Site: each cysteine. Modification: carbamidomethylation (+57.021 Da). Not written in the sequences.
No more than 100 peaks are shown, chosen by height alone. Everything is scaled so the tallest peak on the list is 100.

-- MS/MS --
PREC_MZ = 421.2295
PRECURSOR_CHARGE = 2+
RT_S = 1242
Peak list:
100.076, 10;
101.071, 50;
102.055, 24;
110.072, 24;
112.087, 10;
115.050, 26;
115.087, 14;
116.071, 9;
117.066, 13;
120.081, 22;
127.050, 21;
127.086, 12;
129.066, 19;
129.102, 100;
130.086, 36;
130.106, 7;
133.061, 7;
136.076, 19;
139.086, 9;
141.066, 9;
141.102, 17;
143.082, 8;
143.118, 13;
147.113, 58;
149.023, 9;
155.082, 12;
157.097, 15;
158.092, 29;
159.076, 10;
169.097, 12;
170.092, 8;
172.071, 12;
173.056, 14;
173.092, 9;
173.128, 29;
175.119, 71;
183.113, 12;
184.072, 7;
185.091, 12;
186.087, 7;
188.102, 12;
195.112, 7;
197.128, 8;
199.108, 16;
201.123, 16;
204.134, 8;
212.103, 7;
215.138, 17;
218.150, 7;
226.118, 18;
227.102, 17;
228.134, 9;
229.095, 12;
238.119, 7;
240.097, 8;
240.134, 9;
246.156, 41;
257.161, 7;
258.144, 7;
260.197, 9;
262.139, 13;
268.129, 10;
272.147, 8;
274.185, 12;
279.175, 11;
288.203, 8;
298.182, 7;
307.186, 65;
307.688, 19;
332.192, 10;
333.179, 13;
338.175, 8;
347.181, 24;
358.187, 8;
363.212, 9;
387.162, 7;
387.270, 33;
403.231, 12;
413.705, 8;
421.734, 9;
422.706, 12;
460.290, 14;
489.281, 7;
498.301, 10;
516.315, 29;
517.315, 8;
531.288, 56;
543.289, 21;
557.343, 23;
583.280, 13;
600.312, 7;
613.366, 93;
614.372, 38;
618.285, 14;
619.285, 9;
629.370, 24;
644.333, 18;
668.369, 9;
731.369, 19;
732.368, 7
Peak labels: y1 = 175.119, y2 = 274.185, y3 = 387.270, y4 = 516.315, y5 = 613.366, y5^2 = 307.186, b2 = 115.050, b3 = 229.095, y1-NH3 = 158.092, y2-NH3 = 257.161, y4-H2O = 498.301, y5-H2O^2 = 298.182, imm. E = 102.055, imm. R-NH3 = 112.087, y5^2 isotope = 307.688, y4 isotope = 517.315, y5 isotope = 614.372
Rank 1: GGNPELVR
Estimated probability: 98%
Molecular formula: C35H60N12O12; Theoretical neutral mass: 840.4454 Da; Precursor error: -1.1 ppm; Backbone bonds with an ion: 6 of 7; Observed mass: 840.444 Da; Residues the ladder does not order: none

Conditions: The biological source of the sample is Chlorella vulgaris. Sample conditions: material: whole cells; treatment: spark discharge; extract: pellet; time: directly processed. Enzymatic digestion was performed using trypsin. Measured on Q Exactive (HCD).